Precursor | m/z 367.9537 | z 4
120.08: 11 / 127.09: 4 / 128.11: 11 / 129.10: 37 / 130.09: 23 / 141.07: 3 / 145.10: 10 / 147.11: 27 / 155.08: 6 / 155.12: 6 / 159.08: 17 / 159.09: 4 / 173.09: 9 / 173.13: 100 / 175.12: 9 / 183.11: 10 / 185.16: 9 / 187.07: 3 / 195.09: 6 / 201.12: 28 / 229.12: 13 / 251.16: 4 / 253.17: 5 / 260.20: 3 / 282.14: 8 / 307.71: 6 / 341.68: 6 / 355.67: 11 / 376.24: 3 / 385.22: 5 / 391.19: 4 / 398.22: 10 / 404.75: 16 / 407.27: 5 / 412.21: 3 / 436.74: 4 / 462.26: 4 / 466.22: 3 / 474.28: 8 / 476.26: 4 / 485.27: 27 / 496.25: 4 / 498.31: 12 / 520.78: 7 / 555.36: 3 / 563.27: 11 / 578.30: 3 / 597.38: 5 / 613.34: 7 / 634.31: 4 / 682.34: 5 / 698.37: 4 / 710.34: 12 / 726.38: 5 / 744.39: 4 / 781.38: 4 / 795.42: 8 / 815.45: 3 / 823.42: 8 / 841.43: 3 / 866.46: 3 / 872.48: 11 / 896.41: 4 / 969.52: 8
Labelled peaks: y1+ at 147.11 | y2+ at 260.20 | y3+ at 407.27 | y6+ at 815.45 | y7+ at 872.48 | y7++ at 436.74 | y8+ at 969.52 | y8++ at 485.27 | y9++ at 520.78 | y10++ at 578.30 | b2+ at 201.12 | y1-H2O+ at 129.10 | y1-NH3+ at 130.09 | y8-H2O++ at 476.26 | b2-H2O+ at 183.11 | a2+ at 173.13 | int PG-CO at 127.09 | int PG at 155.08 | int DA-CO at 159.08 | int DA at 187.07 | int GH at 195.09 | int ID at 229.12 | int GHRD at 466.22 | int PGHRD at 563.27 | int PGHRDF at 710.34 | immonium F at 120.08
Possible identities:
1. TVIDAPGHRDFIK: 99%
Modifications: none
Molecular formula: C66H105N19O19
Calculated monoisotopic mass: 1467.7834 Da
Error: +1.6 ppm

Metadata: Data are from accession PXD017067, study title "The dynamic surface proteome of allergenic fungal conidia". The sample: organism: Alternaria alternata; material: resting conidia. Protein cleavage by trypsin. The instrument was Q Exactive.